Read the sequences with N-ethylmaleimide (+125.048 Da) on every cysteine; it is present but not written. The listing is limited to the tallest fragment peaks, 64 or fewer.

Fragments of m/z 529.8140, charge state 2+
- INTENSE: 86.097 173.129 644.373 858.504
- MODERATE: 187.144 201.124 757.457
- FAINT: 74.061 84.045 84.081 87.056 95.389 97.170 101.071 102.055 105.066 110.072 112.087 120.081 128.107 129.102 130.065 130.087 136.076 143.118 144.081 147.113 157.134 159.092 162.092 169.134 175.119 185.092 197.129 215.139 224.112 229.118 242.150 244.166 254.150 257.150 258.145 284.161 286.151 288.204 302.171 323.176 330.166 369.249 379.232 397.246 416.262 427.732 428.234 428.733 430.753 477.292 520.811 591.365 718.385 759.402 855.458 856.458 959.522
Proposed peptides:
  SITLDLLQR, probability 98%
Mods: none; Monoisotopic mass: 1057.6132 Da; Error: +0.3 ppm; Share of listed intensity explained: 76%; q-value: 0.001; Protein match: Trafficking kinesin-binding protein milt (milt, Q960V3); Organism: Drosophila melanogaster; Precursor neutral mass: 1057.613 Da; Residues whose order the peaks leave open: S1-I2, D5-L6, L7-Q8
Fragment annotation:
175.119 → y1
416.262 → y3
644.373 → y5
757.457 → y6
379.232 → y6 2+
858.504 → y7
201.124 → b2
302.171 → b3
286.151 → y2-NH3
477.292 → y8-H2O 2+
284.161 → b3-H2O
397.246 → b4-H2O
173.129 → a2
520.811 → precursor-H2O 2+
187.144 → internal-IT-CO
197.129 → internal-IT-H2O
215.139 → internal-IT
229.118 → internal-LD
242.150 → internal-LQ
330.166 → internal-TLD
74.061 → imm T
84.045 → imm Q-NH3
86.097 → imm L/I
101.071 → imm Q
112.087 → imm R-NH3

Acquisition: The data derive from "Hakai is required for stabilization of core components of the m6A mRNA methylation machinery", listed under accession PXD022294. The biological source of the sample is Drosophila melanogaster. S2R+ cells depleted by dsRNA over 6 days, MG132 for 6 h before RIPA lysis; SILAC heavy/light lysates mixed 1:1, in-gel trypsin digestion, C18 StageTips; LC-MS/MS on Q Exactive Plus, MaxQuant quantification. Experimental condition: strain: S2R+; material: cells; genotype: control knockdown (lacZ dsRNA). The digesting enzyme was trypsin. Fragmentation was carried out by HCD, with Q Exactive Plus as the instrument.